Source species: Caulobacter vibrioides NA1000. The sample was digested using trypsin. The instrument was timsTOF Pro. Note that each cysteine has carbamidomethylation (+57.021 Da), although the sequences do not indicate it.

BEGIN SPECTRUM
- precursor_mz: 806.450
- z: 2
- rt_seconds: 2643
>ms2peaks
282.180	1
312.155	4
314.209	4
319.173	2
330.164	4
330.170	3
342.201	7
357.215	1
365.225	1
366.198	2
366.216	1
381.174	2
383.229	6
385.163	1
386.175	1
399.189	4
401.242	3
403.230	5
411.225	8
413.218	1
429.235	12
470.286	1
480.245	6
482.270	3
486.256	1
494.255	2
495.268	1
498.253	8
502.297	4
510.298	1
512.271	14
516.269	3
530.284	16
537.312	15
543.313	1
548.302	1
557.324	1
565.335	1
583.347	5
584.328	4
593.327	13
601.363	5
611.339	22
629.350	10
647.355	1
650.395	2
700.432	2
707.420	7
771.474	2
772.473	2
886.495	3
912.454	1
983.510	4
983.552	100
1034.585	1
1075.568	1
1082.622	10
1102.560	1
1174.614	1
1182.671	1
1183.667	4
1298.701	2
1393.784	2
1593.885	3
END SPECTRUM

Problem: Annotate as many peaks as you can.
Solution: {"403.230": "y(3) +IDR", "502.297": "y(4) +V", "601.363": "y(5) +V", "700.432": "y(6) +V", "771.474": "y(7) +A", "886.495": "y(8) +D", "983.552": "y(9) +P", "1082.622": "y(10) +V", "1183.667": "y(11) +T", "1298.701": "y(12) +D", "314.209": "b(3) +SIL", "429.235": "b(4) +D", "530.284": "b(5) +T", "629.350": "b(6) +V", "912.454": "b(9) +PDA", "583.347": "y(5)-H2O", "1393.784": "y(13)-H2O", "411.225": "b(4)-H2O", "512.271": "b(5)-H2O", "611.339": "b(6)-H2O", "401.242": "a(4)", "312.155": "internal VPD", "330.164": "internal LDT", "342.201": "internal ILD"}

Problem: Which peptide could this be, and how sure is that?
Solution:
- SILDTVPDAVVVIDR, probability 0.99

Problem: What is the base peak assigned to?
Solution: The peak at m/z 983.552 is assigned to y(9), which represents the last 9 residues (PDAVVVIDR), charge 1+.